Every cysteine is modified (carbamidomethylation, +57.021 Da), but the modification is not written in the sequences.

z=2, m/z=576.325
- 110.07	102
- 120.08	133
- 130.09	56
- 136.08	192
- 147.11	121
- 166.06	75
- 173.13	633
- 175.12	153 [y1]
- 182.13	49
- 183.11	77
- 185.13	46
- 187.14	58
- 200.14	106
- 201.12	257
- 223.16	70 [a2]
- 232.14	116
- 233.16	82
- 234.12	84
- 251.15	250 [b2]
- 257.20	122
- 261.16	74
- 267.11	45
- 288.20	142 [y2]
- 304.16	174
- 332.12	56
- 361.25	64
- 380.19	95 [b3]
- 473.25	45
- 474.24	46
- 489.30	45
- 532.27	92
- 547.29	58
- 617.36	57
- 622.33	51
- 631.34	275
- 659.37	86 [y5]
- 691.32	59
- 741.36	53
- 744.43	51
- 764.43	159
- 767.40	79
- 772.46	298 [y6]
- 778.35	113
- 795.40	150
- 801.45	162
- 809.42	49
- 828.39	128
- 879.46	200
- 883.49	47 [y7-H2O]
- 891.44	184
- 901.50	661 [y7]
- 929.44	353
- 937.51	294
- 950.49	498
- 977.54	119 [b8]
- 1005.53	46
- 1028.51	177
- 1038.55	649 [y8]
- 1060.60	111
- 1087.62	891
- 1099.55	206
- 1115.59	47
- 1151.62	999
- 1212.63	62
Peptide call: LHELELELR
Confidence in the match: high, 99%
Competing matches: -
Mods: none; Explained intensity: 23%; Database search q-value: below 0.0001; Observed mass: 1150.635 Da; Order not fixed by the main ion series: E5-E7
Probable co-eluting peptide: SLADFQQTLK/2 at m/z 575.81, with y1 147.11, b2 201.12, y3 361.25, y4 489.30, y5 617.36, y6 764.43, y7 879.46, y8 950.49

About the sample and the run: Experimental condition: organism: Cuerna striata; material: spermatostyles (pooled from several males); extract: SDS-PAGE gel slice, in-gel tryptic digest; fraction: gel slice 2. Proteins were digested with trypsin. The experiment used Orbitrap Fusion Lumos as its mass spectrometer.